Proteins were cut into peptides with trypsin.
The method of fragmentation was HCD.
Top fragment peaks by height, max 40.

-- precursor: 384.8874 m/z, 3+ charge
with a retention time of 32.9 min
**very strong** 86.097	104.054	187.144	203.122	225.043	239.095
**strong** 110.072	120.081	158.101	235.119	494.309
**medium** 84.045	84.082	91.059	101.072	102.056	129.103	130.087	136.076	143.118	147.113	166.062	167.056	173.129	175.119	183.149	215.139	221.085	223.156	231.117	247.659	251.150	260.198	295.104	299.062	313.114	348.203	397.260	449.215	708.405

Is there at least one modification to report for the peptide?
The answer is no.

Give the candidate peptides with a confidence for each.
1. MVTIVDPHIK, probability 99%

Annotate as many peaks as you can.
147.113 y1 | 260.198 y2 | 397.260 y3 | 494.309 y4 | 247.659 y4(2+) | 708.405 y6 | 231.117 b2 | 129.103 y1-18 | 130.087 y1-17 | 203.122 a2 | 348.203 internal PHI | 449.215 internal VDPH | 84.082 K-17 immonium | 86.097 L/I immonium | 104.054 M immonium | 110.072 H immonium

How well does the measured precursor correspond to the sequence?
The deviation from the calculated m/z of 384.8864 is +2.7 ppm.

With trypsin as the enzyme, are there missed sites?
Missed sites: 0.